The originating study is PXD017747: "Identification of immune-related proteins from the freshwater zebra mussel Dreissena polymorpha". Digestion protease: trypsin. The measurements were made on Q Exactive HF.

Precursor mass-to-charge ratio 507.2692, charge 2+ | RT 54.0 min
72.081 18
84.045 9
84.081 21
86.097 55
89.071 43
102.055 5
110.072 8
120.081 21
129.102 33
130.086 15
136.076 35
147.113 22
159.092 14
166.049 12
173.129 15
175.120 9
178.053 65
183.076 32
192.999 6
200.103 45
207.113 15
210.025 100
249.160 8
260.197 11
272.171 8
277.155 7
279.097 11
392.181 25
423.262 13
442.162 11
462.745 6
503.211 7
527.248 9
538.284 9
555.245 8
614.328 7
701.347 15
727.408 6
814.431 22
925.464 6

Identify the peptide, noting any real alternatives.
AQLYDYIK (confidence 0.99)

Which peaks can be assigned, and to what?
84.045: imm Q-NH3
84.081: imm K-NH3
86.097: imm L/I
129.102: y1-H2O
130.086: y1-NH3
136.076: imm Y
147.113: y1
183.076: b2-NH3
200.103: b2
260.197: y2
392.181: int(LYD)
423.262: y3
442.162: int(YDY)
462.745: y7-H2O++
538.284: y4
555.245: int(LYDY)
701.347: y5
814.431: y6
925.464: y7-NH3

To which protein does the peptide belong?
Nucleolar protein 58 (DPMN_188045, A0A9D4DT63), residues 342 to 349 (other genes whose proteins hold it: 1).

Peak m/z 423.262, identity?
m/z 423.262 is identified as y3, representing the last 3 residues (YIK), charge 1+.

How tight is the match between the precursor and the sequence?
Calculated m/z: 507.2687; error: +0.9 ppm.